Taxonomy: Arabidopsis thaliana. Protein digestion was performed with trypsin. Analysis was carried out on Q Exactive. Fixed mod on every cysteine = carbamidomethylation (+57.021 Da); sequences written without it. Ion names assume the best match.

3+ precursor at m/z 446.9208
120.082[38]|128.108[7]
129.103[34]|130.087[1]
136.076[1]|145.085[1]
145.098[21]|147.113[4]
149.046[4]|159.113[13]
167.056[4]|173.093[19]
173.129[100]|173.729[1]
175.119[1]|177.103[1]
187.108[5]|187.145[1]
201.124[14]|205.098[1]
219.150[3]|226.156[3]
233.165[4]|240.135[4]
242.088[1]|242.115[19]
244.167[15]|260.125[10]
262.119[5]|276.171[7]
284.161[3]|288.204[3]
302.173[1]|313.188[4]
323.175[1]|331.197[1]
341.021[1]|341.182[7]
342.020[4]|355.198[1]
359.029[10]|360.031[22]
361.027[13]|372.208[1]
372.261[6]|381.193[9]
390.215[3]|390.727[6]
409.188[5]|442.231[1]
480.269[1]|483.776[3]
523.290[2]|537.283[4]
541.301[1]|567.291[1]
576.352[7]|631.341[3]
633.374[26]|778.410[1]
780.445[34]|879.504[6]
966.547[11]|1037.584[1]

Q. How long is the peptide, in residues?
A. Its length is 13 residues.

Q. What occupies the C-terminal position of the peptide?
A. The residue is lysine (K).

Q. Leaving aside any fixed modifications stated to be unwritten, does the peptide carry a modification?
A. No modification to report.

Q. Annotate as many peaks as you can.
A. 173.13 a2; 120.08 imm F; 129.10 y1-H2O; 780.45 y7; 633.37 y6; 145.10 int TA-CO; 242.12 int TAS-H2O; 173.09 int TA; 244.17 y2; 201.12 b2; 159.11 int SV-CO; 966.55 y9; 260.13 int TAS; 276.17 int FK; 576.35 y5; 372.26 y3; 390.73 y7 2+; 879.50 y8; 262.12 int FGG; 187.11 int SV; 409.19 int FGGF; 147.11 y1; 226.16 y2-H2O; 284.16 b3-H2O; 390.22 int GGFK; 483.78 y9 2+; 177.10 int FG-CO; 130.09 y1-NH3; 541.30 b6-H2O; 205.10 int FG; 302.17 b3; 355.20 b4-H2O; 442.23 b5-H2O; 1037.58 y10

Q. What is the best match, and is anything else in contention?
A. SITASVFGGFKPK
Chance of being right: 99%